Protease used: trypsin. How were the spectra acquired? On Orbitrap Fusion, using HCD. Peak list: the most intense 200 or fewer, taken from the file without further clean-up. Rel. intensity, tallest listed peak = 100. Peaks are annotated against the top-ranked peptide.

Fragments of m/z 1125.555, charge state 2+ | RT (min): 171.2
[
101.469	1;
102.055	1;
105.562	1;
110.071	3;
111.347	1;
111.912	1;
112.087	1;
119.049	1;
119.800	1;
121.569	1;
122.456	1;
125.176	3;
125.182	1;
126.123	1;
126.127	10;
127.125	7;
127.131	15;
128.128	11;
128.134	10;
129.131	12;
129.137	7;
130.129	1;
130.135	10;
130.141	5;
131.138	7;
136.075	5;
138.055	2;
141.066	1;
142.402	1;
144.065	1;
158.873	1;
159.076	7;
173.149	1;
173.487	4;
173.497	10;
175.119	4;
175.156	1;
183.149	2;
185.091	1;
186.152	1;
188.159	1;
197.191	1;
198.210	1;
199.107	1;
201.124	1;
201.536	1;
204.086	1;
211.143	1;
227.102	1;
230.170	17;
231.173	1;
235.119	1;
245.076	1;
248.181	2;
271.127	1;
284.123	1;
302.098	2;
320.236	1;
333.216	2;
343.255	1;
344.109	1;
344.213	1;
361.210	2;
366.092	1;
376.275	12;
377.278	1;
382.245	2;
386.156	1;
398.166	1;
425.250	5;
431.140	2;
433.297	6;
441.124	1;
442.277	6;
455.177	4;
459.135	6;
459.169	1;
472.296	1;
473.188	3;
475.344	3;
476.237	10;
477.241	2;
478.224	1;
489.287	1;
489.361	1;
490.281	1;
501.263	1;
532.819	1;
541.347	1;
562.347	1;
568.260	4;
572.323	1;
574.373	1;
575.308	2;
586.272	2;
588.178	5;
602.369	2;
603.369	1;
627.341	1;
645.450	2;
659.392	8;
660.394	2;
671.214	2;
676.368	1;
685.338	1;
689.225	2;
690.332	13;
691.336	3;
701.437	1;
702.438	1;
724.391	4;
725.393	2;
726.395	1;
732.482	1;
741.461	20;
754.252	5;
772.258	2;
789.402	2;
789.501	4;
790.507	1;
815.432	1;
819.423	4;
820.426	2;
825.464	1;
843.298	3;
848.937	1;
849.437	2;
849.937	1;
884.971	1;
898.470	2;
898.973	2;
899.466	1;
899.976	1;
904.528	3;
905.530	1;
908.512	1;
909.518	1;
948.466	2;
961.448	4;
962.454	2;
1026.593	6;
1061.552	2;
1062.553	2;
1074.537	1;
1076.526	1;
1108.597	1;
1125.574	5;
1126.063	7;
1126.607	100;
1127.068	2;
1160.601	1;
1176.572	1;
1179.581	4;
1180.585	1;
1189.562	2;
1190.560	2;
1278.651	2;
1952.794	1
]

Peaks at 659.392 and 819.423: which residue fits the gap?
Between the peaks lies a gap of 160.031, matching cysteine (C) with carbamidomethylation, for which the residue mass is 160.031.

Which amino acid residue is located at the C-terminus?
K, lysine.

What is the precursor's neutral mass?
It comes to 2249.095 Da, via (m/z − 1.00728) × 2.

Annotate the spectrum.
376.275 = y1; 433.297 = y2; 659.392 = y4; 819.423 = y5; 948.466 = y6; 1061.552 = y7; 1176.572 = y8; 361.210 = b1; 476.237 = b2; 575.308 = b3; 690.332 = b4; 789.402 = b5; 961.448 = b7; 1074.537 = b8; 1189.562 = b9; 333.216 = a1; 284.123 = int PEG; 102.055 = immonium E; 230.170 = intact tag; 126.123 = reporter ion; 126.127 = reporter ion; 127.125 = reporter ion; 127.131 = reporter ion; 128.128 = reporter ion; 128.134 = reporter ion; 129.131 = reporter ion; 129.137 = reporter ion; 130.129 = reporter ion; 130.135 = reporter ion; 130.141 = reporter ion; 131.138 = reporter ion; 231.173 = intact tag 13C; 377.278 = y1 13C; 477.241 = b2 13C; 660.394 = y4 13C; 691.336 = b4 13C; 820.426 = y5 13C; 962.454 = b7 13C; 1062.553 = y7 13C; 1190.560 = b9 13C

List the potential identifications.
(tmt)-MDVDVGDIDIEC(cam)PEGK(tmt), probability 0.99

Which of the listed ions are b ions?
b1, b2, b3, b4, b5, b7, b8 and b9.